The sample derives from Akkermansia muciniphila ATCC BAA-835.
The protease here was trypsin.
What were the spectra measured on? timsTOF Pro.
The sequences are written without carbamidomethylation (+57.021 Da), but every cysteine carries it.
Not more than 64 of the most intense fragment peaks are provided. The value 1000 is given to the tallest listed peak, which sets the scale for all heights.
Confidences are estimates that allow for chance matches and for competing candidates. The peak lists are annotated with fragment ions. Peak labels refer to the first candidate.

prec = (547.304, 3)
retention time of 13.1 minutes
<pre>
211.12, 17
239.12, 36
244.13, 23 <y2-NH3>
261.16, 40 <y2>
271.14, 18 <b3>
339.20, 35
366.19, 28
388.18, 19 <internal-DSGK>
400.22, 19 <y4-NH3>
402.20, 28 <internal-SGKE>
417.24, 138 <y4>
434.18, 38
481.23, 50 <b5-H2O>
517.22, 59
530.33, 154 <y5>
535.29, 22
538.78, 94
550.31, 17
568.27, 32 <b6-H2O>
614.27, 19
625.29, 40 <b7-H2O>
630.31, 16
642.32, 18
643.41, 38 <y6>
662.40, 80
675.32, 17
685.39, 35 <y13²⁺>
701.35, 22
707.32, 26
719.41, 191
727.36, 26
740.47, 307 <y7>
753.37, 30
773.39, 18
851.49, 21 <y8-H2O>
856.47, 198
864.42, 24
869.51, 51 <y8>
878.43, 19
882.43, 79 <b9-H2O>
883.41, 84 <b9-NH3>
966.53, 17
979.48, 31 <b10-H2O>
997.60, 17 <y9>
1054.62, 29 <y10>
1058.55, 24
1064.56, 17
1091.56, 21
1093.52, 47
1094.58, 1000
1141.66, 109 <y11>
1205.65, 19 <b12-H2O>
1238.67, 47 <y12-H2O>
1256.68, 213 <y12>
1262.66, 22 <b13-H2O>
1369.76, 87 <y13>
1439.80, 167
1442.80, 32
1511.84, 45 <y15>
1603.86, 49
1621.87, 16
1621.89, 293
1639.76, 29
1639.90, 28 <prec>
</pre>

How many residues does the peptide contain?
It has 16 residues.

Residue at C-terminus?
K, lysine.

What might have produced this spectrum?
1) QAAIDSGKEPIIGVNK (high, 99%)

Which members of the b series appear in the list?
b3.

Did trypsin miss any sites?
1 missed: after K8.

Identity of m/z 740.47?
The ion y7 accounts for m/z 740.47: the last 7 residues (PIIGVNK), charge 1+.